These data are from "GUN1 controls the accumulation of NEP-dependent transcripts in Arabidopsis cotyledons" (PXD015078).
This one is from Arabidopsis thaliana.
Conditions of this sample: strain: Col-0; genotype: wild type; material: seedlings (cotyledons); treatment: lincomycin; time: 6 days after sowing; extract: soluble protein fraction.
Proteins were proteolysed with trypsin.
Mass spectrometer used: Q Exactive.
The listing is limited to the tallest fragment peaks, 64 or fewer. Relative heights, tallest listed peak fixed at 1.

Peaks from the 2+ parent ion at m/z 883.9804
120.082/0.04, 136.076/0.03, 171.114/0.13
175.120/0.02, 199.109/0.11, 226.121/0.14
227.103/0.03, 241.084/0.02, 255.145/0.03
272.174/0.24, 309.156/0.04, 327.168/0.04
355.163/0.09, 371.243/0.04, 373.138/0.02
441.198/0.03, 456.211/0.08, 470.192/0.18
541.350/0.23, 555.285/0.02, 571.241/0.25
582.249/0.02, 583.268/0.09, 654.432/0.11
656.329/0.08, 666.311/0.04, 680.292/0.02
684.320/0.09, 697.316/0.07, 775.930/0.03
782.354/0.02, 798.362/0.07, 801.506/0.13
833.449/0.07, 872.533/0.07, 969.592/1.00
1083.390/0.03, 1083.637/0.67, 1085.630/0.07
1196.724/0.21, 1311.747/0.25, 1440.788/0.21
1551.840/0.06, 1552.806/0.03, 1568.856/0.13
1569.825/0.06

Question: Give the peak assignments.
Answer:
m/z 120.082: imm(F)
m/z 171.114: a2
m/z 175.120: y1
m/z 199.109: b2
m/z 226.121: internal PQ
m/z 255.145: y2-NH3
m/z 272.174: y2
m/z 309.156: b3-H2O
m/z 327.168: b3
m/z 355.163: internal PQE
m/z 371.243: y3
m/z 373.138: internal QED
m/z 456.211: b4
m/z 470.192: internal PQED
m/z 541.350: y5
m/z 571.241: b5
m/z 654.432: y6
m/z 656.329: a6
m/z 666.311: b6-H2O
m/z 684.320: b6
m/z 697.316: internal PQEDIN
m/z 775.930: y14-H2O^2+
m/z 798.362: b7
m/z 801.506: y7
m/z 833.449: y15^2+
m/z 872.533: y8
m/z 969.592: y9
m/z 1083.637: y10
m/z 1196.724: y11
m/z 1311.747: y12
m/z 1440.788: y13
m/z 1551.840: y14-NH3
m/z 1568.856: y14

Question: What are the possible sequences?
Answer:
1. TPQEDINPAFIGLVPR: 99%